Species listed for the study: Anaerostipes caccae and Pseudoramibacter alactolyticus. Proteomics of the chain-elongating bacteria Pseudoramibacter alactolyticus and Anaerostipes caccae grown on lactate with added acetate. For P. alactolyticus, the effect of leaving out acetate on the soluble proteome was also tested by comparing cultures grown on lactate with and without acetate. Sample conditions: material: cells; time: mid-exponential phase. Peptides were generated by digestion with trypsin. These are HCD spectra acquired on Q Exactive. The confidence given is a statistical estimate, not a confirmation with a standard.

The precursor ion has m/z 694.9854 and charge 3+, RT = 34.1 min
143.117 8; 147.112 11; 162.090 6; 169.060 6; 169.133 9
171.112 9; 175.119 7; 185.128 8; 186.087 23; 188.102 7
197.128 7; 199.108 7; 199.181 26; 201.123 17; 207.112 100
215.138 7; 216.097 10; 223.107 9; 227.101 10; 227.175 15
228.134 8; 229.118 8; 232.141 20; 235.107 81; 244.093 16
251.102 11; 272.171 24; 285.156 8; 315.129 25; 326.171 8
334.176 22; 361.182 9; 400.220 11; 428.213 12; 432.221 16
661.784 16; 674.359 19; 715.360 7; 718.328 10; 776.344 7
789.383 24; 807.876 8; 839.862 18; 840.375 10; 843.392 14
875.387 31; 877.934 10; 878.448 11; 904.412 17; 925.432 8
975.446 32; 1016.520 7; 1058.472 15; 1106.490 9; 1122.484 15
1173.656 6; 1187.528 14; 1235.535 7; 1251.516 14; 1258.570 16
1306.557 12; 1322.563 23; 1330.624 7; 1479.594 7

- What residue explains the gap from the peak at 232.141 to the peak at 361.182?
  Measured gap 129.041 versus residue mass 129.043: a match to glutamate (E).

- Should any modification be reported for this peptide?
  Yes (oxidation on M11).

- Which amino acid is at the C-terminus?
  Arginine, i.e. R.

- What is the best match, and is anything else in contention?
  SFVAGADIAEM[Oxidation]ADDNKAEGR, 0.99

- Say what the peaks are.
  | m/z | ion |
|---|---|
| 143.117 | int VA-CO |
| 171.112 | int VA |
| 175.119 | y1 |
| 185.128 | int IA |
| 201.123 | int DI-CO |
| 207.112 | a2 |
| 228.134 | int VAG |
| 229.118 | int DI |
| 232.141 | y2 |
| 235.107 | b2 |
| 244.093 | int GAD |
| 315.129 | int AGAD |
| 334.176 | b3 |
| 361.182 | y3 |
| 432.221 | y4 |
| 661.784 | y12^2+ |
| 674.359 | y6 |
| 718.328 | y13^2+ |
| 789.383 | y7 |
| 807.876 | y16-CH4SO^2+ |
| 839.862 | y16^2+ |
| 843.392 | y17-CH4SO^2+ |
| 875.387 | y17^2+ |
| 904.412 | y8 |
| 975.446 | y9 |
| 1122.484 | y10 |
| 1187.528 | y11-CH4SO |
| 1251.516 | y11 |
| 1258.570 | y12-CH4SO |
| 1322.563 | y12 |

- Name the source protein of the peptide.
  short-chain-enoyl-CoA hydratase (crt, E6MHW1, Pseudoramibacter alactolyticus), residues 58 to 77.